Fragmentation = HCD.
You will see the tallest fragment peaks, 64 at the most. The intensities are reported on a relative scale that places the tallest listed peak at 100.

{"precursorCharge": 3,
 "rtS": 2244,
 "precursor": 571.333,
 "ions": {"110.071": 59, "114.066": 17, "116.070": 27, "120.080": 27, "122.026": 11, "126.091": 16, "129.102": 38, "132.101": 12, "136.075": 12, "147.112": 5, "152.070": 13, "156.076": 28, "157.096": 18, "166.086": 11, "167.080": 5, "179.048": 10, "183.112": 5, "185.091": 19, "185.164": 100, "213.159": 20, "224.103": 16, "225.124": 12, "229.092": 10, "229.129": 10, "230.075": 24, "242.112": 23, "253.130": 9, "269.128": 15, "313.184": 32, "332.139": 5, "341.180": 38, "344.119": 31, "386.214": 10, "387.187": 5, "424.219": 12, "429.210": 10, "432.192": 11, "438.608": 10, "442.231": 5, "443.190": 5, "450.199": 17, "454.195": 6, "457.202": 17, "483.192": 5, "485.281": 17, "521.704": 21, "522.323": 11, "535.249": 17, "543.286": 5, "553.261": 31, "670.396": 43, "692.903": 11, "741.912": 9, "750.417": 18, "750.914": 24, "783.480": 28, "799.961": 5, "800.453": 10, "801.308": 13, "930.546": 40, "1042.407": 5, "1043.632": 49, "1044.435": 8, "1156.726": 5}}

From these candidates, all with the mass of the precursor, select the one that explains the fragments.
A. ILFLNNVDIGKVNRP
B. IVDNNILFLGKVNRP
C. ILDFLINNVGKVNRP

Pick B, IVDNNILFLGKVNRP.

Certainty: 99%
Annotated peaks: 185.16 (a2), 1043.63 (y9), 670.40 (y6), 930.55 (y8), 344.12 (int(DNN)), 783.48 (y7), 116.07 (y1), 120.08 (Imm-F), 750.91 (y13++ M+1), 213.16 (b2), 750.42 (y13++), 457.20 (int(DNNI)), 485.28 (y4), 424.22 (b4-H2O), 522.32 (y9++), 692.90 (y12++), 386.21 (y3), 741.91 (y13-NH3++), 1156.73 (y10), 443.19 (int(VDNN)), 442.23 (b4)